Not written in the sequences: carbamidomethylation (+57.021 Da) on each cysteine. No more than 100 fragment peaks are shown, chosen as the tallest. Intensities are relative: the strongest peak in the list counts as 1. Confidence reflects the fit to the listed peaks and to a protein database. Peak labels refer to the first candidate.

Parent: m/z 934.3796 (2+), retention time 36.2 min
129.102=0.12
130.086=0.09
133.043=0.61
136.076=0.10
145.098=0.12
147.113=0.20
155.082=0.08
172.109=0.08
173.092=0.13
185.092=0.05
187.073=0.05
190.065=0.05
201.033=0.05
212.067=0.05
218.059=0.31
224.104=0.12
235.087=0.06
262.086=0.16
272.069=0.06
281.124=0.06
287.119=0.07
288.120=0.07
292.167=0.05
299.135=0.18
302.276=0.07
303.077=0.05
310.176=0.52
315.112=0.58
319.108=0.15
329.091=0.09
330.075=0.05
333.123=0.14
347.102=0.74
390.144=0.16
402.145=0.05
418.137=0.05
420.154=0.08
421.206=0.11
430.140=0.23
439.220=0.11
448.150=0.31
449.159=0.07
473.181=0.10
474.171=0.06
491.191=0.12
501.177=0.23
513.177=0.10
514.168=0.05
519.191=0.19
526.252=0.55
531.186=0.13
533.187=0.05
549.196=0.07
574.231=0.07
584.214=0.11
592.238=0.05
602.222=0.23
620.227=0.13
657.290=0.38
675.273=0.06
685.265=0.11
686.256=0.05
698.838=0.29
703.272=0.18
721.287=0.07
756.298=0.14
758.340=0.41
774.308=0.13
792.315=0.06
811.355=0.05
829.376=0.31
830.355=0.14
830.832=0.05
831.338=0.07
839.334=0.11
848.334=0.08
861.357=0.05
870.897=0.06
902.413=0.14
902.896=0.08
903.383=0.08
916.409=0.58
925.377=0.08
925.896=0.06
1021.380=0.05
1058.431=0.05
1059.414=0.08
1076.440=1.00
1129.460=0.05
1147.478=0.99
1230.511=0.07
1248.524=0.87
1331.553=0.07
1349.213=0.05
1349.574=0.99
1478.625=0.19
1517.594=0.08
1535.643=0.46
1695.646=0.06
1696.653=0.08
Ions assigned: y1 147.113, y2 310.176, y3 439.220, y4 526.252, y5 657.290, y6 758.340, y7 829.376, y8 916.409, y9 1076.440, y10 1147.478, y11 1248.524, y12 1349.574, y13 1478.625, y14 1535.643, y15 2+ 848.334, b2 173.092, b3 333.123, b4 390.144, b5 519.191, b7 721.287, b8 792.315, y1-H2O 129.102, y1-NH3 130.086, y2-H2O 292.167, y3-H2O 421.206, y9-H2O 1058.431, y9-NH3 1059.414, y10-H2O 1129.460, y11-H2O 1230.511, y12-H2O 1331.553, y15-H2O 2+ 839.334, b2-H2O 155.082, b3-H2O 315.112, b5-H2O 501.177, b6-H2O 602.222, b7-H2O 703.272, b8-H2O 774.308, b10-H2O 1021.380, a2 145.098, a5 491.191, p-H2O 2+ 925.377, int GE 187.073, int CG-CO 190.065, int CG 218.059, int TC 262.086, int GET 288.120, int TCG 319.108, int CGE-H2O 329.091, int CGE 347.102, int TACS 420.154, int TCGE 448.150, imm. C(cam) 133.043, imm. Y 136.076
Proposed peptide: ATCGETTACSATMSEYK
Conf.: 99%
PTMs: only the fixed ones | Molecular formula: C73H118N20O31S3 | Mass error: +0.7 ppm | Share of listed intensity explained: 78% | Backbone bonds with an ion: 15 of 16 | Protein: Ubiquinol cytochrome c reductase subunit 6 (QCR, D8LEI8) | Residues: 15-31 | Observed mass: 1866.745 Da | Order taken from the database: A1-T2

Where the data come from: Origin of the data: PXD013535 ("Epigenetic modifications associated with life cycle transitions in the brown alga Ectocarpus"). Organism: Ectocarpus siliculosus. Recorded for this sample: strain: Ec32; material: histones from isolated nuclei; extract: acid-extracted histones, SDS-PAGE gel band, protease digest. The protein sample was treated with trypsin for digestion. The measurements used Q Exactive HF-X as the mass spectrometer and HCD for fragmentation.